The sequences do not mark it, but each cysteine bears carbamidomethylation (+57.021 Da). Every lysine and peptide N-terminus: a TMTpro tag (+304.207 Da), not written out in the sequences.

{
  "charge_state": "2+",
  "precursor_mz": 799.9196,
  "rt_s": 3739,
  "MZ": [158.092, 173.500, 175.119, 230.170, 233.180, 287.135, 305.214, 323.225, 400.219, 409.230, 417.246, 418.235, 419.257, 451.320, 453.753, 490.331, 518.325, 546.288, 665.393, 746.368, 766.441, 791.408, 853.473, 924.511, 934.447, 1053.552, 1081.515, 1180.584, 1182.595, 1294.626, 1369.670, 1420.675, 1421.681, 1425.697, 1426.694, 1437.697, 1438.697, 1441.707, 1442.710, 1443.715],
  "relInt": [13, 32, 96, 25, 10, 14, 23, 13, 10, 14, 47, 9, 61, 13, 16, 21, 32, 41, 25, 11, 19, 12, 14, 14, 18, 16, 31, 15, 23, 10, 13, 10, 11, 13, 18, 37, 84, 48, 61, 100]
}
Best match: NVFTSAEELER
Est. probability: 0.99
Lower-ranked matches: none
Modifications: only the fixed ones
Elemental formula: C63[13C]7H112N16[15N]2O24
Calculated mass: 1597.8272 Da
Precursor mass error: -1.6 ppm
Matched intensity: 51%
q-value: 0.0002
Precursor neutral mass: 1597.825 Da
Stretches of unproven order: L9-E10
Assigned peaks: y1 175.12; b1 419.26; y3 417.25; y4 546.29; b2 518.33; y9 1081.52; b3 665.39; b8 1182.60; tag ion 305.21; a2 490.33; b4 766.44; y8 934.45; b7 1053.55; y10 1180.58; b6 924.51; b5 853.47; y2-NH3 287.14; y1-NH3 158.09; precursor-NH3²⁺ 791.41; y6 746.37; y3-NH3 400.22

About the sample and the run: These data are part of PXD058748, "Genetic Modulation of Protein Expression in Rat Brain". Organism: Rattus norvegicus. Sample details: material: whole brain. Peptides were generated by digestion with trypsin. The measurements used Orbitrap Fusion as the mass spectrometer and HCD for fragmentation.